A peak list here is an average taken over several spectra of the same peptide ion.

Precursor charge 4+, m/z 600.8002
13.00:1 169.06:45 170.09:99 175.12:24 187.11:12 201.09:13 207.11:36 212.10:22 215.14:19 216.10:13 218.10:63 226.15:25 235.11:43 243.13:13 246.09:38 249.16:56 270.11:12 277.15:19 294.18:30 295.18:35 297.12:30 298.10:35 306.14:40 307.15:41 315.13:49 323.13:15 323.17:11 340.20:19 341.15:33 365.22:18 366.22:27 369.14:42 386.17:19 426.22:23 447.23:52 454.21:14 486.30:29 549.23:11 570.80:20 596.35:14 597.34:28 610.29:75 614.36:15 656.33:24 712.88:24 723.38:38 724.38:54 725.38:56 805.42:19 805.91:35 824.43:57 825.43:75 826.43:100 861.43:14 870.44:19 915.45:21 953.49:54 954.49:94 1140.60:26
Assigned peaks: 486.30 = y4, 614.36 = y5 +Q, 915.45 = y8 +GED, 1140.60 = y10 +PK, 570.80 = y10++, 805.91 = y15++, 315.13 = b3 +ANE, 386.17 = b4 +A, 549.23 = b5 +Y, 597.34 = y5-NH3, 861.43 = y16-NH3++, 169.06 = b2-NH3, 297.12 = b3-H2O, 298.10 = b3-NH3, 369.14 = b4-NH3, 270.11 = internal GN[+0.9840]P, 340.20 = internal PNK, 341.15 = internal DQP
Proposed peptide: ANEAYLQGQLGN[+0.9840]PKGEDQPNKK (confidence 55%) / ANEAYLQ[+0.9840]GQLGNPKGEDQPNKK (confidence 15%) / ANEAYLQGQ[+0.9840]LGNPKGEDQPNKK (confidence 15%)
The site of the modification is ambiguous.

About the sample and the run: Organism(s): Escherichia coli. The data were collected using HCD fragmentation.